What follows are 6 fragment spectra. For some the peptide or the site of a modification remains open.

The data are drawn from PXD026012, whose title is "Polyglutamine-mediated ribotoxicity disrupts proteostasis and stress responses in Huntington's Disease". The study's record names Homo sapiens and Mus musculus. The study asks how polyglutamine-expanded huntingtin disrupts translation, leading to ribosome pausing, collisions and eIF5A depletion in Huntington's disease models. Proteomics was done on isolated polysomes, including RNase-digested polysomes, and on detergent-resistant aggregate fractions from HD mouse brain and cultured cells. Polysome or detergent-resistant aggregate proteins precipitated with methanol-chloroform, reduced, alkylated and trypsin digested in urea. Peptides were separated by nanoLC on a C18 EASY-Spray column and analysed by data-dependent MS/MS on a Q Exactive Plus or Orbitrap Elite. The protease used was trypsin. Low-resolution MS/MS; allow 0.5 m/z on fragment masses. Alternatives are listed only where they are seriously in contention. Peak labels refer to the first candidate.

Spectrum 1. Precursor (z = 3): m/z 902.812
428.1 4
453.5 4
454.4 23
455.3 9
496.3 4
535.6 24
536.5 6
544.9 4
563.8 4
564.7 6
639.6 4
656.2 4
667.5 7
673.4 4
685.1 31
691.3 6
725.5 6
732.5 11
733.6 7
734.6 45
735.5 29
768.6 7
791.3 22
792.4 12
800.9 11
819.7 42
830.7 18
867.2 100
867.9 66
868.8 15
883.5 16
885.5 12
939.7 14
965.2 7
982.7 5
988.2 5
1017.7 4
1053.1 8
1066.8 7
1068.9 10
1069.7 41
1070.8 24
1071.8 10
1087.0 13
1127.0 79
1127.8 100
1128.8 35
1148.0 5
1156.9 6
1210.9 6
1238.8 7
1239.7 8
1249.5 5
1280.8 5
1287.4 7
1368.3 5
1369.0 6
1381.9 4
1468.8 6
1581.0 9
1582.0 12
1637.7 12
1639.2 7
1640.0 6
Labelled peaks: y4 = 454.4, y6 = 667.5, y7 = 830.7, y10 = 1069.7, y11 2+ = 563.8, y12 = 1239.7, b11 2+ = 685.1, b12 2+ = 734.6, b13 = 1581.0, b14 = 1637.7, b14 2+ = 819.7, b15 2+ = 867.9, b23 2+ = 1280.8, y8-H2O = 883.5, y15-NH3 = 1582.0, b12-H2O 2+ = 725.5, b19-H2O 2+ = 1068.9, y10 2+ or y5-H2O = 535.6, b13 2+ or y15-H2O 2+ = 791.3, b20 2+ or y11 = 1127.0, y4 M+1 = 455.3, y10 M+1 = 1070.8
Best candidate: [Carbamyl]-TIPYSDKLFEMVLGPAAYNVPLPK - 40% or anything else - 60%

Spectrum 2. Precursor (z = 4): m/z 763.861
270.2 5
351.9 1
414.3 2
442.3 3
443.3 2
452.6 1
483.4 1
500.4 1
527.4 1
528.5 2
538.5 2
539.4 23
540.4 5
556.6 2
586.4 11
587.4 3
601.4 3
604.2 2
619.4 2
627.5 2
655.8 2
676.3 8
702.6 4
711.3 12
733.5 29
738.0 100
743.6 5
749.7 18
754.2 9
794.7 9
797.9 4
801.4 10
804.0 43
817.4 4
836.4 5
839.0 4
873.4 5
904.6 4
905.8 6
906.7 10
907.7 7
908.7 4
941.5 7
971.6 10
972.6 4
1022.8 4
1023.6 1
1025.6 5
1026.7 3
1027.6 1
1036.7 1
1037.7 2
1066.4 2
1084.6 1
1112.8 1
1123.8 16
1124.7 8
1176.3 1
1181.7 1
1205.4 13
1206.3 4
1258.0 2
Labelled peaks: y4 = 442.3, y5 = 539.4, y5 2+ = 270.2, y6 = 702.6, y7 = 817.4, y8 = 904.6, y15 2+ = 906.7, b8-H2O = 711.3, b10-H2O = 941.5, a7 = 586.4, y5 M+1 = 540.4
Best candidate: SGDAAIVDMVPGKPM[Carbamidomethyl]C[Carbamidomethyl]VESFSDYPPLGR - 20% or SGDAAIVDMVPGK[Carbamidomethyl]PMC[Carbamidomethyl]VESFSDYPPLGR - 5% or SGDAAIVDMVPGKPMC[Carbamidomethyl]VE[Carbamidomethyl]SFSDYPPLGR - 5% or anything else - 70%
Too few site-determining ions to place the modification firmly.

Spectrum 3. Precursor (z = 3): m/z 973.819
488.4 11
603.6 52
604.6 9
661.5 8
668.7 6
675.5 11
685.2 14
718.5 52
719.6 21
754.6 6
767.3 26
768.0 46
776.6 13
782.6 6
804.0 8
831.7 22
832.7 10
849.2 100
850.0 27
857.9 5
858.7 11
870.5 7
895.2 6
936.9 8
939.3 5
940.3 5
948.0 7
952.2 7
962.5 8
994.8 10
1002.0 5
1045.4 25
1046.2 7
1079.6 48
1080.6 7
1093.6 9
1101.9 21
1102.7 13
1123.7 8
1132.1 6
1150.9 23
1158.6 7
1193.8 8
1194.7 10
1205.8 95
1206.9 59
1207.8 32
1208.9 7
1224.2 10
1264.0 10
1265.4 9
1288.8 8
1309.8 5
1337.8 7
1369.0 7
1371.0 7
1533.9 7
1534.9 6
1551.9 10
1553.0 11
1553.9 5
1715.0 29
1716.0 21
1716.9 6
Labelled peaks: y6 = 718.5, y7 = 831.7, y8 = 994.8, y10 = 1205.8, y11 = 1369.0, y11 2+ = 685.2, b11 2+ = 661.5, b13 = 1551.9, b13 2+ = 776.6, b14 = 1715.0, b17 2+ = 1045.4, b18 2+ = 1101.9, b13-H2O = 1533.9, b14-H2O 2+ = 849.2, y10 2+ or y5-H2O = 603.6, y6 M+1 = 719.6, y7 M+1 = 832.7, b13 M+1 = 1553.0, b14 M+1 = 1716.0
Best candidate: LDSSDIYNELK[Carbamyl]ETYPNYLPLYVAR - 15% or [Carbamyl]-LDSSDIYNELKETYPNYLPLYVAR - 10% or anything else - 75%
Too few site-determining ions to place the modification firmly.

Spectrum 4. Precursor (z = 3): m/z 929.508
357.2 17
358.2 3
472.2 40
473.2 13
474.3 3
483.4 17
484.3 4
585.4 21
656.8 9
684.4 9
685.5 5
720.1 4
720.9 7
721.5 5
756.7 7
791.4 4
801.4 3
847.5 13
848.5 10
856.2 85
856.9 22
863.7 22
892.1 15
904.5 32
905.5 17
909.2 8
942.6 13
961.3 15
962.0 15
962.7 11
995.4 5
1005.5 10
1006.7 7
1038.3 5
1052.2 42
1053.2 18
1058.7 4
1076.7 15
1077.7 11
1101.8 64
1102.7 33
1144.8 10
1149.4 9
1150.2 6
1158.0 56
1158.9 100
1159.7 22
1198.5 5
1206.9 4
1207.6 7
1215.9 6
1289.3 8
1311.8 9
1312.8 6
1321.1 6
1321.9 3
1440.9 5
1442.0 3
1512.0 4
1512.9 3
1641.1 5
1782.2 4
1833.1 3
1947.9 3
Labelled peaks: y3 = 357.2, y4 = 472.2, y5 = 585.4, y6 = 684.4, y7 = 847.5, y8 = 904.5, y9 = 1005.5, y10 = 1076.7, b4 = 483.4, b12 2+ = 656.8, b13 = 1440.9, b13 2+ = 720.9, b14 = 1512.0, b16 2+ = 856.2, b20 2+ = 1052.2, b21 2+ = 1101.8, b22 2+ = 1158.0, y10-H2O = 1058.7, b8-H2O = 791.4, b22-H2O 2+ = 1149.4, b19-NH3 2+ or b19-H2O 2+ = 962.0, b25-H2O 2+ or b12 = 1311.8, y3 M+1 = 358.2, y4 M+1 = 473.2, b4 M+1 = 484.3, y6 M+1 = 685.5, y8 M+1 = 905.5, y9 M+1 = 1006.7, y10 M+1 = 1077.7, b13 M+1 = 1442.0, b14 M+1 = 1512.9
Best candidate: [Carbamyl]-GIIRPGTAFELLEAQAATGYVIDPIK - 80% or anything else - 20%

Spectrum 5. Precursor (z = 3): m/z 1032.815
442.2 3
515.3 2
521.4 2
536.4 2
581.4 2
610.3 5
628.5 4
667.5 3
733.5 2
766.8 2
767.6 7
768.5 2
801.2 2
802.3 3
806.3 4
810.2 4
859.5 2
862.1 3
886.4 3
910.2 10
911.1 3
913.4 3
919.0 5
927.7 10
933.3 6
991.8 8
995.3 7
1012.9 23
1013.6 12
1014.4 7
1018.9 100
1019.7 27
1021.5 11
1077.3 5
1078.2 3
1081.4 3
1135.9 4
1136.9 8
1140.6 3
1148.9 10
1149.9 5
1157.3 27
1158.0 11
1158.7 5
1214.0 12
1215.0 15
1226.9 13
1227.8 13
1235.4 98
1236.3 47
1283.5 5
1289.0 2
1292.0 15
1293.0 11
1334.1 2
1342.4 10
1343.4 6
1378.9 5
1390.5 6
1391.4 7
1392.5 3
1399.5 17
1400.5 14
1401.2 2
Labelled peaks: y4 = 521.4, y6 = 806.3, y15 2+ = 910.2, y16 2+ = 991.8, y17 2+ = 1077.3, y18 2+ = 1157.3, y20 2+ = 1235.4, y21 2+ = 1292.0, y22 2+ = 1342.4, y23 2+ = 1399.5, b4 = 515.3, b5 = 628.5, b5-H2O = 610.3
Best candidate: LWNTLGVC[Carbamidomethyl]K[Carbamyl]YTVQDESHSEWVSC[Carbamidomethyl]VR - 85% or anything else - 15%
Matched intensity: 31%

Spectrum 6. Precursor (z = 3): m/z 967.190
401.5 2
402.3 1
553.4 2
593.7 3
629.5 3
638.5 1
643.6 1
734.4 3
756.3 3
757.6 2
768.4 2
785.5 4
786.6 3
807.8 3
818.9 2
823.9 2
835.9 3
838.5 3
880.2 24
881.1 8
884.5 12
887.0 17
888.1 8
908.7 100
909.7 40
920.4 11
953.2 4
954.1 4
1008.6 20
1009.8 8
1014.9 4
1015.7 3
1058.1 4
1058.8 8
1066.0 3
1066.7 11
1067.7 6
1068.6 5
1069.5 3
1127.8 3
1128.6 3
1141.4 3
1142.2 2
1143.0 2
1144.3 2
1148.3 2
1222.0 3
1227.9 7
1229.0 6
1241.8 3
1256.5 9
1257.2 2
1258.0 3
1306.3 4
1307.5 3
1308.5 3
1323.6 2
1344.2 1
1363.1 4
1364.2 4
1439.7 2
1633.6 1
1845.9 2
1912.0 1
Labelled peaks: y16 2+ = 880.2, y17 2+ = 908.7, y19 2+ = 1008.6, y20 2+ = 1058.1, y23 2+ = 1227.9, y23 3+ = 818.9, y24 2+ = 1256.5, b7 = 785.5, b8 = 884.5, b10-H2O = 1066.7, b24-H2O 2+ = 1241.8, b10-H2O M+1 = 1067.7
Best candidate: [Carbamyl]-VVFGPELVSLGPEEQFTVLSLSAGRPK - 35% or anything else - 65%